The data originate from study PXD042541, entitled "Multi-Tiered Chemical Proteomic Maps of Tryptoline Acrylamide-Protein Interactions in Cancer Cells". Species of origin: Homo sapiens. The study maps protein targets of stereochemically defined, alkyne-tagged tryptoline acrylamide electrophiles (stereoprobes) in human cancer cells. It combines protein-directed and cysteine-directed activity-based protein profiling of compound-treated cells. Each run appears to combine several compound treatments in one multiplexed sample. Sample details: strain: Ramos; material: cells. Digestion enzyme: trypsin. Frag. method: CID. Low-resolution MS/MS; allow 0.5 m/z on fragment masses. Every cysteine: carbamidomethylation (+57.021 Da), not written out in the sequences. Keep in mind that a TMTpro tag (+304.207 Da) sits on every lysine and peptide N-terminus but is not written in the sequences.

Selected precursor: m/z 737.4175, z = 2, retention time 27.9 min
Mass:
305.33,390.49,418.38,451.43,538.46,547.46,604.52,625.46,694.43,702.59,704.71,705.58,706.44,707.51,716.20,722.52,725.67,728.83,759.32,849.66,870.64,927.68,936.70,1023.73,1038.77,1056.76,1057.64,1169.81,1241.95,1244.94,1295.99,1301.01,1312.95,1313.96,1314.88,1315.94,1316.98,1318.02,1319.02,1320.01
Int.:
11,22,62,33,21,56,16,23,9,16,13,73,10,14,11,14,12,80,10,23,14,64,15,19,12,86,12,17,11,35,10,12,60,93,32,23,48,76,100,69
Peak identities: 390.49 [a1]; 418.38 [b1]; 451.43 [y1]; 538.46 [y2]; 547.46 [b2]; 604.52 [b3]; 625.46 [y3]; 707.51 [a4]; 722.52 [y4-NH3]; 728.83 [parent-H2O^2]; 849.66 [b5]; 870.64 [y5]; 927.68 [y6]; 936.70 [b6]; 1023.73 [b7]; 1038.77 [y7-H2O]; 1056.76 [y7]; 1057.64 [y7 M+1]
Top candidate: IEGMNSSK, almost certain
Modified residues: only the fixed ones
Molecular formula: C50[13C]14H110N12[15N]4O20S
Precursor error: +3.4 ppm